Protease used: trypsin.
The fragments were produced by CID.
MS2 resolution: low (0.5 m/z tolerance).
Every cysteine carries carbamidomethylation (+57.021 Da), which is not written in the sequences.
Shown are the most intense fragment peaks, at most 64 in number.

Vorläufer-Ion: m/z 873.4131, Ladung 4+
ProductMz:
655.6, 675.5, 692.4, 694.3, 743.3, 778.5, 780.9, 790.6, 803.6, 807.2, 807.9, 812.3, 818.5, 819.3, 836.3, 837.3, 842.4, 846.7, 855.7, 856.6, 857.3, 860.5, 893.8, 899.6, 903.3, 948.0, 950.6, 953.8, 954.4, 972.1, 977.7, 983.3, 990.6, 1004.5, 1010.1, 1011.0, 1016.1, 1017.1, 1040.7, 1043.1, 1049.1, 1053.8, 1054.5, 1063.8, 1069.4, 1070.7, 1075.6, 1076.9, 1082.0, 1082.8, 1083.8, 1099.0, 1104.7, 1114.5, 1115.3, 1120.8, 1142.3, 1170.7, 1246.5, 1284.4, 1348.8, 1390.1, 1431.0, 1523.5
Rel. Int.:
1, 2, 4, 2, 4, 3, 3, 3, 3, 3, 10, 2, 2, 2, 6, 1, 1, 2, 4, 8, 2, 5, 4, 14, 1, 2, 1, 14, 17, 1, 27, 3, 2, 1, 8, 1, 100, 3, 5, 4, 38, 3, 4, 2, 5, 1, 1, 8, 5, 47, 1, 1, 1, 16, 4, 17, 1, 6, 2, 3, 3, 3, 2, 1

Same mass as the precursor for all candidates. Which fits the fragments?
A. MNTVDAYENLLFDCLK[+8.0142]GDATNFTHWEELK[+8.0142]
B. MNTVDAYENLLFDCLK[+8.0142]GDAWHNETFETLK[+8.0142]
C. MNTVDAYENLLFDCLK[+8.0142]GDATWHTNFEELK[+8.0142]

A
The counts of b and y ions that match are 28 for A, 26 for B and 26 for C.

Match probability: 99%
What each peak is: {"y11²⁺": 692.4, "y21³⁺": 856.6, "y22³⁺": 899.6, "y23³⁺": 953.8, "y24³⁺": 977.7, "y25-H2O³⁺ or y25-NH3³⁺": 1010.1, "y25³⁺": 1016.1, "y17²⁺": 1040.7, "y26³⁺": 1049.1, "b18²⁺": 1054.5, "y27³⁺": 1082.8, "y18²⁺": 1114.5, "y28³⁺": 1120.8, "y19²⁺": 1170.7, "b11-H2O": 1246.5, "y21²⁺": 1284.4, "y22²⁺": 1348.8, "b24²⁺": 1390.1}